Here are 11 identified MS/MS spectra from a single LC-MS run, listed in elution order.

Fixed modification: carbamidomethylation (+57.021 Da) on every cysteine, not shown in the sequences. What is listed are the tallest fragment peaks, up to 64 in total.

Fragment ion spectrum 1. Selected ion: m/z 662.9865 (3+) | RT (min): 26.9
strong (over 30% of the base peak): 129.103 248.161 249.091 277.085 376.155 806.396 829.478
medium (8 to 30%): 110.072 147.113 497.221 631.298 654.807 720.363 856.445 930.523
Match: M[+15.9949]EVATDEQHTPIKQDTK 90%
Modifications: oxidation on M1; Elemental formula: C82H135N23O32S; Precursor mass error: +0.6 ppm; Cleavages seen: 7 of 16; Protein: inorganic diphosphatase (LOC101253833, A0A3Q7FBY4); Species: Solanum lycopersicum
Ions assigned: imm H 110.072, y1-H2O+ 129.103, y1+ 147.113, y2+ 248.161, a2+ 249.091, b2+ 277.085, b3+ 376.155, y12++ 720.363, y14++ 806.396, y7+ 829.478, y8+ 930.523

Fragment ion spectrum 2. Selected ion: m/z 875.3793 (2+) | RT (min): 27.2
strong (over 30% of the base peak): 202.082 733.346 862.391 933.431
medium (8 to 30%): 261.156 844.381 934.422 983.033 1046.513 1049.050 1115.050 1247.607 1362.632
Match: NSGEDSNLAEGTNEANK 99%
Modifications: none; Elemental formula: C67H108N22O33; Precursor mass error: -0.5 ppm; Cleavages seen: 6 of 16; Protein: Dentin sialophosphoprotein-like (A0A3Q7FCM8); Species: Solanum lycopersicum
Ions assigned: b2+ 202.082, y2+ 261.156, y7+ 733.346, y8-H2O+ 844.381, y8+ 862.391, y9+ 933.431, y10+ 1046.513

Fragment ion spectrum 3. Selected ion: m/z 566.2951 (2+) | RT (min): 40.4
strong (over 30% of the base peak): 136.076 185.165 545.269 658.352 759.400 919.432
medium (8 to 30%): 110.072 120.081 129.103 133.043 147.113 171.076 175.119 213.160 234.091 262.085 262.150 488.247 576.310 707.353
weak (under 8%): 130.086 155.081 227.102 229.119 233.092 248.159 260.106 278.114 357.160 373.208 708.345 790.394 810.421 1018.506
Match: IVCTLGPESR 99%
Modifications: only the fixed ones; Elemental formula: C47H82N14O16S; Precursor mass error: +0.2 ppm; Cleavages seen: 8 of 9; Protein: Pyruvate kinase (LOC101265671, A0A3Q7EDU1); Species: Solanum lycopersicum
Ions assigned: imm C(cam) 133.043, int. GP 155.081, y1+ 175.119, a2+ 185.165, b2+ 213.160, int. PE 227.102, int. CT-CO 234.091, int. VC 260.106, int. CT 262.085, y2+ 262.150, y4+ 488.247, y5+ 545.269, y6+ 658.352, y7+ 759.400, y8+ 919.432, y9+ 1018.506

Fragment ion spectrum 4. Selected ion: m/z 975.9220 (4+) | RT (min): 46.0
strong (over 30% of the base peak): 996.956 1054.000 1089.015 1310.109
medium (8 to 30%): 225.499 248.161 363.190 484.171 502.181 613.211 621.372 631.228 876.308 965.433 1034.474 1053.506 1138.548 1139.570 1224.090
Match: ETSDSENMTGTEGDGNVALNNEEESKKGEDELQDTK 90%
Modifications: none; Elemental formula: C153H246N44O73S; Precursor mass error: -0.6 ppm; Cleavages seen: 9 of 35; Protein: Dentin sialophosphoprotein-like (A0A3Q7FCM8); Species: Solanum lycopersicum
Ions assigned: y2+ 248.161, y3+ 363.190, b5-H2O+ 502.181, b6-H2O+ 631.228, b8-H2O+ 876.308, y17++ 996.956, y9+ 1034.474, y18++ 1053.506, y19++ 1089.015, y20++ 1138.548, y22++ 1224.090, y24++ 1310.109

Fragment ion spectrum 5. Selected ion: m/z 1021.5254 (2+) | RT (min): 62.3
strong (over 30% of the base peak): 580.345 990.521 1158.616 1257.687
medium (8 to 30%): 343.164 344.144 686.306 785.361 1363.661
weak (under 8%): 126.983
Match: DVEVDQVVPAPPSEPPAPAK 90%
Modifications: none; Elemental formula: C91H144N22O31; Precursor mass error: -0.3 ppm; Cleavages seen: 6 of 19; Protein: DFDF domain-containing protein (A0A3Q7GFR5); Species: Solanum lycopersicum
Ions assigned: int. VDQ 343.164, b3+ 344.144, y6+ 580.345, b6+ 686.306, b7+ 785.361, y10+ 990.521, y12+ 1158.616, y13+ 1257.687

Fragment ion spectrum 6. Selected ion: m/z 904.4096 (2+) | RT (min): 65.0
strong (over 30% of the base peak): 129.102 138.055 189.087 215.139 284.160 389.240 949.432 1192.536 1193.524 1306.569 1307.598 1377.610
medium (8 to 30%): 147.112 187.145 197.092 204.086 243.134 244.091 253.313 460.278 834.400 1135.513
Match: STLEANGWDENMALEK 99%
Modifications: none; Elemental formula: C76H118N20O29S; Precursor mass error: -2.6 ppm; Cleavages seen: 10 of 15
Ions assigned: y1-H2O+ 129.102, y1+ 147.112, int. TL-CO 187.145, b2+ 189.087, int. TL 215.139, int. LE 243.134, int. EN 244.091, b3-H2O+ 284.160, y3+ 389.240, y4+ 460.278, y7+ 834.400, y8+ 949.432, y9+ 1135.513, y10+ 1192.536, y11+ 1306.569, y12+ 1377.610

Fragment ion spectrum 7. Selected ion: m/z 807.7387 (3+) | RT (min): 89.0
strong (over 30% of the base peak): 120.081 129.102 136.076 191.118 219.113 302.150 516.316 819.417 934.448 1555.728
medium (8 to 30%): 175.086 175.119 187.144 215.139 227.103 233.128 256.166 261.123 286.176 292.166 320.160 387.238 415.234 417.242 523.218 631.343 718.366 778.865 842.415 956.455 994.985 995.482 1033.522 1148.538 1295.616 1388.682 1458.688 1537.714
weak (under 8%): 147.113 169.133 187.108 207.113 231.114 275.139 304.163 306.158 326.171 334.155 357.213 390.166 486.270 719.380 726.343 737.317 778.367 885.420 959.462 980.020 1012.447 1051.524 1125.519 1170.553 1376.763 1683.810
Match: AFTIAAYKPYFDVDTSDVLER 99%
Modifications: none; Elemental formula: C112H165N25O35; Precursor mass error: +1.8 ppm; Cleavages seen: 18 of 20; Protein: Protein YIP (LOC101263468, A0A3Q7EPB3); Species: Solanum lycopersicum
Ions assigned: imm F 120.081, imm Y 136.076, y1+ 175.119, int. TI-CO 187.144, a2+ 191.118, int. TI 215.139, b2+ 219.113, int. PY-CO 233.128, int. IAA 256.166, int. PY 261.123, int. TIA 286.176, a3+ 292.166, b3-H2O+ 302.150, y2+ 304.163, b3+ 320.160, int. TIAA 357.213, b4-H2O+ 415.234, y3+ 417.242, b5-H2O+ 486.270, y4+ 516.316, int. PYFD 523.218, y5+ 631.343, y6+ 718.366, int. PYFDVD 737.317, y13++ 778.367, y13++ isotope 778.865, y7+ 819.417, y14++ 842.415, y8+ 934.448, y16++ 959.462, y17++ 994.985, y17++ isotope 995.482, y9+ 1033.522, y18++ 1051.524, y10+ 1148.538, y11+ 1295.616, b12+ 1388.682, y12+ 1458.688, y13-H2O+ 1537.714, y13+ 1555.728, y14+ 1683.810

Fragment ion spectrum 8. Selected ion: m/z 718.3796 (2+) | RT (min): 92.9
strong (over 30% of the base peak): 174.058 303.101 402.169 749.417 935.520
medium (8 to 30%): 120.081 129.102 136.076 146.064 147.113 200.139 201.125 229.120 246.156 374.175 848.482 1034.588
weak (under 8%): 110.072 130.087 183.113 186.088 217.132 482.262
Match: [+42.0106]-MEVVSVPVASFTK 99%
Modifications: acetylation on the N-terminus; Elemental formula: C65H106N14O20S; Precursor mass error: +1.2 ppm; Cleavages seen: 8 of 12; Protein: EH domain-containing protein 1-like (A0A3Q7JJG3); Species: Solanum lycopersicum
Ions assigned: imm F 120.081, y1-H2O+ 129.102, y1-NH3+ 130.087, a1+ 146.064, y1+ 147.113, b1+ 174.058, int. EV-CO 201.125, int. EV 229.120, b2+ 303.101, a3+ 374.175, b3+ 402.169, y4+ 482.262, y7+ 749.417, y8+ 848.482, y9+ 935.520, y10+ 1034.588

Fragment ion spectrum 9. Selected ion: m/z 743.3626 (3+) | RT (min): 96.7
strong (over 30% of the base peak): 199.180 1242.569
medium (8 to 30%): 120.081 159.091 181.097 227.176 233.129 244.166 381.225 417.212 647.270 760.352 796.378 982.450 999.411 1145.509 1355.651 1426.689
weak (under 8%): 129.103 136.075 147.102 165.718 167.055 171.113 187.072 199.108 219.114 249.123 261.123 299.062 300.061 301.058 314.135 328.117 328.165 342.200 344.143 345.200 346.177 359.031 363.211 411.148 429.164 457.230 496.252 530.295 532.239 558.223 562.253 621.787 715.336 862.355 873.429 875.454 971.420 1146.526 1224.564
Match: LIDDPTFALPYWNWDHPK 99%
Modifications: none; Elemental formula: C108H146N24O28; Precursor mass error: -3.5 ppm; Cleavages seen: 12 of 17
Ions assigned: imm F 120.081, y1-H2O+ 129.103, imm Y 136.075, imm W 159.091, int. PT-CO 171.113, int. PT-H2O 181.097, int. PT 199.108, a2+ 199.180, int. FA 219.114, b2+ 227.176, int. PY-CO 233.129, y2+ 244.166, int. TF 249.123, int. PY 261.123, int. DPT 314.135, int. PTF-H2O 328.165, b3+ 342.200, int. IDD 344.143, int. PTF 346.177, y3-H2O+ 363.211, y3+ 381.225, int. PTFA 417.212, int. DDPT 429.164, b4+ 457.230, y4+ 496.252, int. PTFAL 530.295, y9++ 621.787, y6+ 796.378, int. PYWNWD 862.355, b8+ 873.429, y7+ 982.450, y8+ 1145.509, y9-H2O+ 1224.564, y9+ 1242.569, y10+ 1355.651, y11+ 1426.689

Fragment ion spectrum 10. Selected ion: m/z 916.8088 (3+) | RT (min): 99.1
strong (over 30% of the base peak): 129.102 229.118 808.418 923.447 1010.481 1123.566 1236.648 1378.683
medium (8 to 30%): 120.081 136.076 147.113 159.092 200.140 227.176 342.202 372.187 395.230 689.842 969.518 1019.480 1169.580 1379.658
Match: AWKENLNISDEVLLLSDGNLEFTK 90%
Modifications: none; Elemental formula: C123H194N30O41; Precursor mass error: +1.0 ppm; Cleavages seen: 8 of 23; Protein: Glutaredoxin-dependent peroxiredoxin (LOC104644379, A0A3Q7ILP6); Species: Solanum lycopersicum
Ions assigned: imm F 120.081, y1-H2O+ 129.102, y1+ 147.113, imm W 159.092, int. LL 227.176, int. EV 229.118, int. EVL 342.202, int. KEN 372.187, y3+ 395.230, y7+ 808.418, y8+ 923.447, b8+ 969.518, y9+ 1010.481, y10+ 1123.566, y11+ 1236.648

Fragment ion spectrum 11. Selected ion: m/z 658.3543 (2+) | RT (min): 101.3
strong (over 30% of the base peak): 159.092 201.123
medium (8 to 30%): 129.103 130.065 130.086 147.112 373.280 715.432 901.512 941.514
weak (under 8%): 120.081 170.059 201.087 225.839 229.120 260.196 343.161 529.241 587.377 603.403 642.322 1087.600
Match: DIWWQDVILK 99%
Modifications: none; Elemental formula: C64H94N14O16; Precursor mass error: -2.4 ppm; Cleavages seen: 7 of 9; Protein: acetate--CoA ligase (A0A3Q7FEL1); Species: Solanum lycopersicum
Ions assigned: y1-H2O+ 129.103, y1-NH3+ 130.086, y1+ 147.112, imm W 159.092, a2+ 201.123, b2+ 229.120, y2+ 260.196, int. QDV 343.161, y3+ 373.280, int. WQDV 529.241, y5+ 587.377, y6+ 715.432, y7+ 901.512, y8+ 1087.600

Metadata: Organism of origin: Solanum lycopersicum. Sample conditions: strain: Micro-Tom; material: stamens from 10 mm floral buds. The digest was prepared with trypsin. Which instrument? Q Exactive.